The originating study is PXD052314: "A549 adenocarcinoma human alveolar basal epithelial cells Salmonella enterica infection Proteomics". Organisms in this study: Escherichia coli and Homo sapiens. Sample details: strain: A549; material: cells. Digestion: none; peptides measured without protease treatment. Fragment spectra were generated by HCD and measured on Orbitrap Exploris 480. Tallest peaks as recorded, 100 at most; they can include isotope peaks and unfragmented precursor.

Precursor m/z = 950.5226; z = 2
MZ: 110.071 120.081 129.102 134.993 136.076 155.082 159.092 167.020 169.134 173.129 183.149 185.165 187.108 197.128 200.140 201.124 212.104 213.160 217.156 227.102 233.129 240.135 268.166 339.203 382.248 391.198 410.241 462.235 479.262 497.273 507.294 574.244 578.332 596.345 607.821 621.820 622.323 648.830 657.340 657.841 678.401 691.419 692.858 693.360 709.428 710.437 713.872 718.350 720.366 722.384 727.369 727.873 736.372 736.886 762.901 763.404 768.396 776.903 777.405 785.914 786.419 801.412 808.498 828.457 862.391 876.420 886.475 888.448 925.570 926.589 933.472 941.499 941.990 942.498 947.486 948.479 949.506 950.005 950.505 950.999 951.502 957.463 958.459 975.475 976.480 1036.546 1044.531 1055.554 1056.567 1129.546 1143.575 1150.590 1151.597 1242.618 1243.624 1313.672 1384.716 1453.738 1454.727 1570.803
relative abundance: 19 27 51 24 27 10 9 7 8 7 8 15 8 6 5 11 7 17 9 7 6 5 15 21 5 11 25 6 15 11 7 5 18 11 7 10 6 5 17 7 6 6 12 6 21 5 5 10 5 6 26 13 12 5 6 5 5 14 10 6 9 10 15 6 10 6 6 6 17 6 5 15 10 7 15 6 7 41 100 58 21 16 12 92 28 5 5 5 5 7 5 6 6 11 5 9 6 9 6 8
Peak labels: 217.156 is y2; 268.166 is internal-GIP; 339.203 is internal-PGLA; 410.241 is internal-PGLAA; 497.273 is internal-PGLAAS; 621.820 is b13^2; 622.323 is b13^2+i; 648.830 is b14-NH3^2; 657.340 is b14^2; 657.841 is b14^2+i; 692.858 is b15^2; 693.360 is b15^2+i; 718.350 is b7; 727.369 is b16-H2O^2; 727.873 is b16-H2O^2+i; 736.372 is b16^2; 776.903 is b17-H2O^2; 777.405 is b17-H2O^2+i; 785.914 is b17^2; 786.419 is b17^2+i; 862.391 is b9; 925.570 is y10; 941.499 is parent-H2O^2; 947.486 is a10; 957.463 is b10-H2O; 958.459 is b10-H2O+i; 975.475 is b10; 976.480 is b10+i; 1129.546 is b12; 1242.618 is b13; 1243.624 is b13+i; 1313.672 is b14; 1384.716 is b15; 1453.738 is b16-H2O; 1570.803 is b17
Possible peptides:
* SSKVNSDSGIPGLAASVLVV | high, 99%
Backbone bonds with an ion: 10 of 19
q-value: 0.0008
From protein: Fructose-2,6-bisphosphatase TIGAR (TIGAR, Q9NQ88)
Organism: Homo sapiens
Order not fixed by the main ion series: S1-D7, S8-G9, P11-G12